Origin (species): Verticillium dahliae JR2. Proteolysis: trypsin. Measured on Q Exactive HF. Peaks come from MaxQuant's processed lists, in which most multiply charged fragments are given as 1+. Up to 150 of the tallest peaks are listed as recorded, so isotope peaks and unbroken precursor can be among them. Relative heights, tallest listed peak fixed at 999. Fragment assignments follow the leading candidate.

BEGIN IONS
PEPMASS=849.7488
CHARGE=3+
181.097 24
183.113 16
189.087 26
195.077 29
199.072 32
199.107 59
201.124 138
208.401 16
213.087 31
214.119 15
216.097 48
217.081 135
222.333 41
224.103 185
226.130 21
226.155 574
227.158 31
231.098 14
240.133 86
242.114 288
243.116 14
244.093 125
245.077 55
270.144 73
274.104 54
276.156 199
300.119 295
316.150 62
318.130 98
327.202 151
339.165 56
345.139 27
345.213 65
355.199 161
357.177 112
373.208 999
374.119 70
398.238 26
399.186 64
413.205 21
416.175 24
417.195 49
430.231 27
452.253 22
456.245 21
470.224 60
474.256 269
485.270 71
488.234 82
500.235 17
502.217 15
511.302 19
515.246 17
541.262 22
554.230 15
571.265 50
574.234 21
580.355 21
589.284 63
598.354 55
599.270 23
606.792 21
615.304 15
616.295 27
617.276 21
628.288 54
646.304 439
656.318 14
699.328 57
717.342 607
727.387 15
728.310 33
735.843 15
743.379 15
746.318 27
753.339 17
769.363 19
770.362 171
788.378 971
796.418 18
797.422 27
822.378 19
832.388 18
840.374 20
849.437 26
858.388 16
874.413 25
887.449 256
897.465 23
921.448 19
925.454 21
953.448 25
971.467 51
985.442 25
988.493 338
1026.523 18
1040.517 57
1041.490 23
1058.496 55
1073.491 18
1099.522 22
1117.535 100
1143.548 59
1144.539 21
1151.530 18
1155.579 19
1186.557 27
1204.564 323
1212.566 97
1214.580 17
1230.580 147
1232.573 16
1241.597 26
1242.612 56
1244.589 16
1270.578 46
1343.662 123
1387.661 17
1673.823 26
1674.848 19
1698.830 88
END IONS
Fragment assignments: 181.097 is int(PT-H2O), 183.113 is int(SI-H2O), 189.087 is int(TS), 199.072 is int(SE-H2O), 199.107 is int(PT), 201.124 is int(SI), 213.087 is int(ET-H2O), 217.081 is int(SE), 226.155 is int(KP), 227.158 is int(KP) iso1, 231.098 is int(ET), 242.114 is b3-H2O, 243.116 is b3-H2O iso1, 244.093 is int(AGD), 245.077 is int(DE), 270.144 is int(PTA), 274.104 is int(GDT), 276.156 is y2, 300.119 is int(SET-H2O), 316.150 is int(SID), 318.130 is int(SET), 327.202 is int(KPT), 345.139 is int(AGDT), 345.213 is a4, 355.199 is b4-H2O, 357.177 is int(PTAS), 373.208 is b4, 374.119 is int(DEE), 398.238 is int(KPTA), 417.195 is int(TSID), 456.245 is y4-H2O, 470.224 is b5-H2O, 474.256 is y4, 488.234 is b5, 502.217 is int(DEEK), 571.265 is y5-H2O, 589.284 is y5, 599.270 is b6-H2O, 606.792 is b12-H2O++, 617.276 is b6, 628.288 is y6-H2O, 646.304 is y6, 699.328 is y7-H2O, 717.342 is y7, 728.310 is b7-H2O, 746.318 is b7, 770.362 is y8-H2O, 788.378 is y8, 822.378 is b16-NH3++, 874.413 is b8, 887.449 is y9, 953.448 is b9-H2O, 971.467 is b9, 988.493 is y10, 1099.522 is y11-H2O, 1117.535 is y11, 1143.548 is b11, 1186.557 is y12-H2O, 1204.564 is y12, 1212.566 is b12-H2O, 1230.580 is b12, 1343.662 is b13, 1387.661 is y14-NH3, 1673.823 is y17
ID: ATSIDEEKPTASISETVAAGDTPKQ(deam) - 99%
Modified residues: deamidation on Q25
Bonds covered: 18 of 24
From protein: Uncharacterized protein (BJF96_g2424, A0AA44WNW9)
Position in protein: 323-347
Measured neutral mass: 2546.225 Da